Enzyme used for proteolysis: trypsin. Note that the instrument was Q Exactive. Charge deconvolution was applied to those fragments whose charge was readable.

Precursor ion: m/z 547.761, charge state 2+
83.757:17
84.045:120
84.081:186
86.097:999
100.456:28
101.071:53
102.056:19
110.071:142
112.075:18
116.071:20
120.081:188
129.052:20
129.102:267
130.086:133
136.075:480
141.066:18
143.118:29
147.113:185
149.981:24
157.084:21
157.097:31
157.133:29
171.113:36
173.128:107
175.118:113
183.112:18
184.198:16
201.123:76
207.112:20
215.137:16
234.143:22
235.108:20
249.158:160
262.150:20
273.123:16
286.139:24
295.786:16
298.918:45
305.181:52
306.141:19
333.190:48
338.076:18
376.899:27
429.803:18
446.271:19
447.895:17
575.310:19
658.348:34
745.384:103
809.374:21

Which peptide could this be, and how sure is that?
GDISM[Oxidation]EIASR, 0.99

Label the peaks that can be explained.
imm(E-H2O): 84.045
imm(L/I): 86.097
imm(E): 102.056
y_1: 175.118
y_2: 262.150
b_3: 286.139
y_3: 333.190
y_4: 446.271
y_5: 575.310
y_6-CH4SO: 658.348
y_7-CH4SO: 745.384
y_7: 809.374

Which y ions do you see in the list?
y1, y2, y3, y4, y5 and y7.

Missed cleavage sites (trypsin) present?
Zero.

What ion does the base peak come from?
The signal at m/z 86.097 corresponds to imm(L/I), namely the immonium ion of leucine or isoleucine.